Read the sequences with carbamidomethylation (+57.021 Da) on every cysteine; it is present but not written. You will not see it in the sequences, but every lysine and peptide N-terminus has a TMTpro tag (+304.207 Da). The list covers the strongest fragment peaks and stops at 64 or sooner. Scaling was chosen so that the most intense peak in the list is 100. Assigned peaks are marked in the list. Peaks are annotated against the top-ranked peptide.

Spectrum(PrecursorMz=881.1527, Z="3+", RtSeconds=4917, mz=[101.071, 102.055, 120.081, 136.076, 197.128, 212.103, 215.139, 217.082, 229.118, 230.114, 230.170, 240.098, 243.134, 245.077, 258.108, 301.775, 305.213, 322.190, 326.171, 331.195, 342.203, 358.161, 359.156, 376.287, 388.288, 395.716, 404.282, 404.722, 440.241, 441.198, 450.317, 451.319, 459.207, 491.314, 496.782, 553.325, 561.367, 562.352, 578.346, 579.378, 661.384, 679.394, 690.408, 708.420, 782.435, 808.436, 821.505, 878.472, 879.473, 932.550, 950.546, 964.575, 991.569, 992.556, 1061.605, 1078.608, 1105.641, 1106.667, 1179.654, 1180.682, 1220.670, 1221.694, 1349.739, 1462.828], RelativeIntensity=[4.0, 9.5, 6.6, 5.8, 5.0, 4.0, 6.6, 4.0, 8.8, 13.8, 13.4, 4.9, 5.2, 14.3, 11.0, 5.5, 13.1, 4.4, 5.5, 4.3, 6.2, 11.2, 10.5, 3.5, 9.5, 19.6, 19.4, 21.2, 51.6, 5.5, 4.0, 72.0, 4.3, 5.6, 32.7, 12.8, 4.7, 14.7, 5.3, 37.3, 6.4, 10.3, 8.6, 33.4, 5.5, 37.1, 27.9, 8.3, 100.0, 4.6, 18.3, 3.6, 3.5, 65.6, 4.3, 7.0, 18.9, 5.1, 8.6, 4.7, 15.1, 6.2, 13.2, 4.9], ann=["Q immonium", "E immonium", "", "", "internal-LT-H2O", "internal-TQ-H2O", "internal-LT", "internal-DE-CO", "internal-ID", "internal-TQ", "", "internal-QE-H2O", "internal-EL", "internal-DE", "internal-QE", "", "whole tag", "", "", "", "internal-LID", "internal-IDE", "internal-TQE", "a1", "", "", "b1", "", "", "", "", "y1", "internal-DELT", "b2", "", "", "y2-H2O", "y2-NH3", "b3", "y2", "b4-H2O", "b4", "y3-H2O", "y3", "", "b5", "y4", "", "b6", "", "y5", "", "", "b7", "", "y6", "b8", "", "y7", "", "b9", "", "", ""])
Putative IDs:
1. VSSTEALIDELTQELEQK - 99%
Modifications: only the fixed ones; Elemental formula: C102[13C]14H195N23[15N]4O41; Calculated mass: 2640.4355 Da; Intensity explained: 71%

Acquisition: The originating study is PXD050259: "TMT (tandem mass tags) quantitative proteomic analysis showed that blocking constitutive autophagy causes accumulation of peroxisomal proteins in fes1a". The sample under study is from Arabidopsis thaliana. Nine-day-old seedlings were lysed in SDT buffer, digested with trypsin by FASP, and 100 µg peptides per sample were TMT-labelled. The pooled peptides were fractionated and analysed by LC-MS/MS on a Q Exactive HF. Experimental condition: material: seedlings; medium: MS solid medium. Peptides were generated by digestion with trypsin. Fragment spectra were generated by HCD and measured on Q Exactive HF.